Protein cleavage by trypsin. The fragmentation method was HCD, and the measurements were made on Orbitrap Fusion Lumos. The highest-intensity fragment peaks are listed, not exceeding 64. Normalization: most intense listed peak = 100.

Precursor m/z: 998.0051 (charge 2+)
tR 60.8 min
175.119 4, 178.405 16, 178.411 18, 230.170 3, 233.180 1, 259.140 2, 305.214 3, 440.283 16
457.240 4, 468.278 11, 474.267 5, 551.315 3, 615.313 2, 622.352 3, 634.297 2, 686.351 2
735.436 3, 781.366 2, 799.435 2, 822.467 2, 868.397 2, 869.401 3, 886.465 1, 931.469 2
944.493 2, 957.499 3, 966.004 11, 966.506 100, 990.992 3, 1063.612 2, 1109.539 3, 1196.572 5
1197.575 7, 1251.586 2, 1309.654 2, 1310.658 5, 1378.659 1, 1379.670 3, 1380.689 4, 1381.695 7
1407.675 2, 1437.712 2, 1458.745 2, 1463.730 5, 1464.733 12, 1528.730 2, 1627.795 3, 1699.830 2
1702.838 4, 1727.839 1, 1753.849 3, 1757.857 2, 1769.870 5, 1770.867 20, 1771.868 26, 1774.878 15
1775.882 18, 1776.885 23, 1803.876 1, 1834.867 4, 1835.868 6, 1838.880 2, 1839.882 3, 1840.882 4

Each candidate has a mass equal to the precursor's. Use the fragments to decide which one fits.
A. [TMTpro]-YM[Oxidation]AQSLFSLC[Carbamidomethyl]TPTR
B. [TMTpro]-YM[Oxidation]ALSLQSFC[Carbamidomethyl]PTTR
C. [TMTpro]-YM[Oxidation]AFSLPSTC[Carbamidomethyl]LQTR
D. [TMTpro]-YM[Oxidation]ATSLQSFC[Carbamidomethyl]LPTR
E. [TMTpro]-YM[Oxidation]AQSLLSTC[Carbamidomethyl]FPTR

Chosen: B ([TMTpro]-YM[Oxidation]ALSLQSFC[Carbamidomethyl]PTTR).

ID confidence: almost certain
Explained peaks: 175.119 = y(1); 259.140 = y(2)-17; 305.214 = cleaved tag; 440.283 = a(1); 457.240 = y(4)-17; 468.278 = b(1); 474.267 = y(4); 551.315 = b(2)-64; 615.313 = b(2); 622.352 = b(3)-64; 634.297 = y(5); 686.351 = b(3); 735.436 = b(4)-64; 781.366 = y(6); 799.435 = b(4); 822.467 = b(5)-64; 868.397 = y(7); 886.465 = b(5); 966.004 = prec-64^2; 1063.612 = b(7)-64; 1109.539 = y(9); 1196.572 = y(10); 1309.654 = y(11); 1380.689 = y(12); 1463.730 = y(13)-64